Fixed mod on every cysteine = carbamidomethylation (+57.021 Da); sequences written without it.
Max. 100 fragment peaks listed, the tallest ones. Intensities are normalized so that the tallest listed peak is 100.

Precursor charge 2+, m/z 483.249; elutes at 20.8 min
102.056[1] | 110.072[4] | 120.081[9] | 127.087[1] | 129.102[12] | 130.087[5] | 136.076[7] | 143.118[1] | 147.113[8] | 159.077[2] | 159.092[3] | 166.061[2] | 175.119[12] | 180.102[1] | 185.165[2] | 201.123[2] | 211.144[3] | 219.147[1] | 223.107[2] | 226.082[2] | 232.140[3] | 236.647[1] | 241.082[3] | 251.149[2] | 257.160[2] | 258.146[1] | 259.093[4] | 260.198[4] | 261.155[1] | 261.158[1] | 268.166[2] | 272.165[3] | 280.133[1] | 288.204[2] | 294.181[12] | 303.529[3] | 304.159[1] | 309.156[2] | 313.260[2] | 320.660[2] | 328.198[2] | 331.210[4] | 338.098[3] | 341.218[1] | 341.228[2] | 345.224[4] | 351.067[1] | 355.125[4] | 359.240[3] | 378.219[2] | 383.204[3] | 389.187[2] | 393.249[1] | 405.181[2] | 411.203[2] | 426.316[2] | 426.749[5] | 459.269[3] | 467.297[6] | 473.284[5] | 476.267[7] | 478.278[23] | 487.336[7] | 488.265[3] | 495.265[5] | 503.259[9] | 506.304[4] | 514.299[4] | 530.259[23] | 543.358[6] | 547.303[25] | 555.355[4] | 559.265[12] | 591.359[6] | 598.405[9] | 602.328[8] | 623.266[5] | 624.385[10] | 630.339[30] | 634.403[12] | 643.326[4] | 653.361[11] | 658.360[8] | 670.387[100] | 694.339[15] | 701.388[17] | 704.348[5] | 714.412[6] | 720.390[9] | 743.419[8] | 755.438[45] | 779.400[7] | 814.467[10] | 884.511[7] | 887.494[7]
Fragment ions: 175.119 y_1 | 288.204 y_2 | 345.224 y_3 | 476.267 y_4 | 547.303 y_5 | 694.339 y_6 | 159.077 b_2 | 328.198 y_3-NH3 | 630.339 y_6-CH4SO | 814.467 y_8-CH4SO
Best match: SAIM(+15.99)AMGLR (90%)
Modifications: oxidation on M4
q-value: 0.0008
Protein: Uncharacterized protein (CHLRE_14g630847v5, A8IUU3)
Taxon: Chlamydomonas reinhardtii
Precursor neutral mass: 964.483 Da
Residues whose order the peaks leave open: S1-A2

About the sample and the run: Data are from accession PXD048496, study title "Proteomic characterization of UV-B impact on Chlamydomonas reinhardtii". Biological source: Chlamydomonas reinhardtii. Sample conditions: material: cells, membrane-enriched pellet; treatment: UV-B; time: 16 h; medium: High Salt Medium. Proteolytic enzyme: trypsin. What were the spectra measured on? Q Exactive HF.